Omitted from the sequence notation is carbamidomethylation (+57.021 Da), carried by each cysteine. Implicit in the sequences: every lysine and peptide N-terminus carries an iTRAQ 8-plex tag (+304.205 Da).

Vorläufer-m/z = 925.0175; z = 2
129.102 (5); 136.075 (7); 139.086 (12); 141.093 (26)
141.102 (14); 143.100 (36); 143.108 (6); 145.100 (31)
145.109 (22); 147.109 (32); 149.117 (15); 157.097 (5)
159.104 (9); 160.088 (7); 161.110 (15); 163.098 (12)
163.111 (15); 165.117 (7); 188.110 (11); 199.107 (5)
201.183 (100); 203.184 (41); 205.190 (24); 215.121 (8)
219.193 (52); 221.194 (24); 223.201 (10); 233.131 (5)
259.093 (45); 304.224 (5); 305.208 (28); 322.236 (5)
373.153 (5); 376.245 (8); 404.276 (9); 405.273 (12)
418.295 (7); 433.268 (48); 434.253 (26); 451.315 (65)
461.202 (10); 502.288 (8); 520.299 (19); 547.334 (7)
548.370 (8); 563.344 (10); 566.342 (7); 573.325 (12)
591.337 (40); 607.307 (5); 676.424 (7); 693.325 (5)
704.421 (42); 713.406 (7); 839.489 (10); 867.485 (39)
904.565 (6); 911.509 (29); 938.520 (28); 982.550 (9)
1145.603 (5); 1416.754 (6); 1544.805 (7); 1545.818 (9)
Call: QSALYAPTFDK (confidence 99%)
Modifications: only the fixed ones
Formula: C71[13C]14H133N19[15N]2O24
Calculated monoisotopic mass: 1848.0243 Da
Error: -2.1 ppm
Share of listed intensity explained: 39%
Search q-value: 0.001
Protein: 3-hydroxyacid dehydrogenase (MAE_06400, B0JPF1)
Residues: 205-215
Species: Microcystis aeruginosa
Residues the ladder does not order: P7-T8
What each peak is:
129.102 (5) = none; 136.075 (7) = immonium Y; 139.086 (12) = none; 141.093 (26) = none
141.102 (14) = none; 143.100 (36) = none; 143.108 (6) = none; 145.100 (31) = none
145.109 (22) = none; 147.109 (32) = none; 149.117 (15) = none; 157.097 (5) = none
159.104 (9) = none; 160.088 (7) = none; 161.110 (15) = none; 163.098 (12) = none
163.111 (15) = none; 165.117 (7) = none; 188.110 (11) = none; 199.107 (5) = none
201.183 (100) = none; 203.184 (41) = none; 205.190 (24) = none; 215.121 (8) = none
219.193 (52) = none; 221.194 (24) = none; 223.201 (10) = none; 233.131 (5) = none
259.093 (45) = none; 304.224 (5) = none; 305.208 (28) = intact tag; 322.236 (5) = none
373.153 (5) = none; 376.245 (8) = none; 404.276 (9) = none; 405.273 (12) = a(1)
418.295 (7) = none; 433.268 (48) = b(1); 434.253 (26) = none; 451.315 (65) = y(1)
461.202 (10) = int. PTFD; 502.288 (8) = b(2)-H2O; 520.299 (19) = b(2); 547.334 (7) = none
548.370 (8) = none; 563.344 (10) = a(3); 566.342 (7) = y(2); 573.325 (12) = b(3)-H2O
591.337 (40) = b(3); 607.307 (5) = none; 676.424 (7) = a(4); 693.325 (5) = none
704.421 (42) = b(4); 713.406 (7) = y(3); 839.489 (10) = a(5); 867.485 (39) = b(5)
904.565 (6) = none; 911.509 (29) = y(5); 938.520 (28) = b(6); 982.550 (9) = y(6)
1145.603 (5) = y(7); 1416.754 (6) = y(10); 1544.805 (7) = none; 1545.818 (9) = none

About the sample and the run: Source organism: Microcystis aeruginosa. Proteolytic enzyme: trypsin. Instrument: Q Exactive HF (fragmentation by HCD).